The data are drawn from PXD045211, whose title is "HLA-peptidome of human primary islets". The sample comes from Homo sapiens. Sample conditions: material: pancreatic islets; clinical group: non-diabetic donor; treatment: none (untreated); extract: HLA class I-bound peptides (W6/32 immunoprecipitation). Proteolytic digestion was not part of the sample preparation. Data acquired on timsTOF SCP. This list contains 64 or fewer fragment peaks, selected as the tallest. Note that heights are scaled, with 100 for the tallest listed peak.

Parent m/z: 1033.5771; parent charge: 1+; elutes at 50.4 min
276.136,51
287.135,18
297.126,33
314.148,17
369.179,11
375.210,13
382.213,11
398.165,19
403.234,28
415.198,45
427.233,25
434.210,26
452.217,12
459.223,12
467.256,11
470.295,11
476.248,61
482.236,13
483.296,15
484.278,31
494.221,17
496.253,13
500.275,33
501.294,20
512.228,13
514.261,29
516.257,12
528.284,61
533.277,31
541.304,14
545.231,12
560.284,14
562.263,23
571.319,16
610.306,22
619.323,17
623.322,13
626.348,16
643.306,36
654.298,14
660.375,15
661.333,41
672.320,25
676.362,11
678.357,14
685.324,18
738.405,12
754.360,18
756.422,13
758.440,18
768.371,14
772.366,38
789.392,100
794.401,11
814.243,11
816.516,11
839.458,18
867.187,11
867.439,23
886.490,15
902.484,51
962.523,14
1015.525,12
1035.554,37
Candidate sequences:
- FQVTGQQII, probability 0.99
PTMs: none | Chemical formula: C47H76N12O14 | Calculated mass: 1032.5604 Da | Precursor error: +9.1 ppm | Protein match: Alpha-catulin (CTNNAL1, Q9UBT7) | Stretches of unproven order: none
What each peak is:
mz,ion
789.392,b7
476.248,b4
276.136,b2
902.484,b8
415.198,internal TGQQ
661.333,b6
772.366,b7-NH3
643.306,b6-H2O
484.278,y4-NH3
533.277,b5
427.233,internal GQQI
501.294,y4
287.135,internal TGQ
758.440,y7
314.148,internal GQQ
483.296,y4-H2O
886.490,y8
541.304,y5-NH3
375.210,b3
516.257,b5-NH3
1015.525,p-H2O
459.223,b4-NH3